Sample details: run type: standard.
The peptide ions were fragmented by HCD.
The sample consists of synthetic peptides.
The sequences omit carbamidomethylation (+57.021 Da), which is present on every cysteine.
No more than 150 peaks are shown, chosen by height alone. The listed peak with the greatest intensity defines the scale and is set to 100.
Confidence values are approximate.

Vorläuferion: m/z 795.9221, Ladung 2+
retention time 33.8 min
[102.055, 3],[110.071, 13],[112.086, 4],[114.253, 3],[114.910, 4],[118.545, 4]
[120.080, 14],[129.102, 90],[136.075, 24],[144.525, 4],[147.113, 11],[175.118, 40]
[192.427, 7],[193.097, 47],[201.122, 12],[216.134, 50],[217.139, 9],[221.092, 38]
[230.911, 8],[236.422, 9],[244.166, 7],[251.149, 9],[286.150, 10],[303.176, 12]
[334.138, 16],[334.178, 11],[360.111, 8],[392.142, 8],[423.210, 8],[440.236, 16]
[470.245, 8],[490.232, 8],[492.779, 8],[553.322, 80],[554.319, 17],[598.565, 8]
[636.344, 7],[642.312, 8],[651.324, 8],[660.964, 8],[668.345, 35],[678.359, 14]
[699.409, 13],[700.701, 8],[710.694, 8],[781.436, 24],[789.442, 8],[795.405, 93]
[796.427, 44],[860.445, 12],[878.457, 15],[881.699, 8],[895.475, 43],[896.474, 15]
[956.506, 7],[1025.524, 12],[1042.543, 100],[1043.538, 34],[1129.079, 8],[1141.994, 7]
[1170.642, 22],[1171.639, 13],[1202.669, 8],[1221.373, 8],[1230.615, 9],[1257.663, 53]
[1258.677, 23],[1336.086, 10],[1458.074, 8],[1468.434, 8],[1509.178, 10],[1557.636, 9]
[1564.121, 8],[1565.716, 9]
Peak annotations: 175.12 y1 +R, 303.18 y2 +Q, 440.24 y3 +H, 553.32 y4 +L, 668.35 y5 +D, 781.44 y6 +L, 895.48 y7 +N, 1042.54 y8 +F, 1170.64 y9 +K, 1257.66 y10 +S, 221.09 b2 +GY, 334.18 b3 +I, 286.15 y2-NH3, 423.21 y3-NH3, 651.32 y5-NH3, 878.46 y7-NH3, 1025.52 y8-NH3, 678.36 b6-H2O, 193.10 a2, 201.12 internal IS, 216.13 internal SK, 251.15 internal LH, 490.23 internal FNLD, 110.07 Imm-H, 112.09 Imm-R-NH3, 120.08 Imm-F, 136.08 Imm-Y, 217.14 internal SK 13C, 896.47 y7 13C, 1043.54 y8 13C, 1171.64 y9 13C, 1258.68 y10 13C
Call: GYISKFNLDLHQR
ID confidence: confident, 99%
Competing matches: none found
Modifications: none
Formula: C72H111N21O20
Calculated mass: 1589.8314 Da
Precursor error: -1.1 ppm
Share of listed intensity explained: 60%
Bonds covered: 11 of 12
Observed mass: 1589.830 Da